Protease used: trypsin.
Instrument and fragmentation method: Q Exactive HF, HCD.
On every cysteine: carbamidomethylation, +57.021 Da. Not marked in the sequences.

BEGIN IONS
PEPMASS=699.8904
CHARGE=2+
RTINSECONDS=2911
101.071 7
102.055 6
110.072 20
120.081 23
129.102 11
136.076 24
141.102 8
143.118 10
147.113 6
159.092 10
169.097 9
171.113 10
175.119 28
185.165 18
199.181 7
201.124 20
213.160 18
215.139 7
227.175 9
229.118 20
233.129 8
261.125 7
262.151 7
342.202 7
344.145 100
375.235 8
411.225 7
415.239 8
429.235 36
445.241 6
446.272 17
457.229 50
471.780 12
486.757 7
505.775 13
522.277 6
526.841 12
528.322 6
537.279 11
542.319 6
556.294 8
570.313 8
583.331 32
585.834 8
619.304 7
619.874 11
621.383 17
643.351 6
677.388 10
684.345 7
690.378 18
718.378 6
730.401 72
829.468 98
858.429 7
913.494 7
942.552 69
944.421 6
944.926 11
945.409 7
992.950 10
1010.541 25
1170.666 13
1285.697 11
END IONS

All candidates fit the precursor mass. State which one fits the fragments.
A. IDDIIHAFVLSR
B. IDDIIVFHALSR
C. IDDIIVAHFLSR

B
A count of matched b and y ions gives 17 for A, 19 for B and 17 for C.

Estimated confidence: almost certain, 99%
Marked peaks:
110.072	H immonium
120.081	F immonium
175.119	y1
185.165	int IV-CO
199.181	int II-CO
201.124	a2
213.160	int IV
227.175	int II
229.118	b2
262.151	y2
342.202	int DII
344.145	b3
375.235	y3
415.239	y7++
429.235	a4
446.272	y4
457.229	b4
471.780	y8++
528.322	y9++
542.319	a5
570.313	b5
583.331	y5
585.834	y10++
643.351	y11++
730.401	y6
829.468	y7
942.552	y8
1170.666	y10
1285.697	y11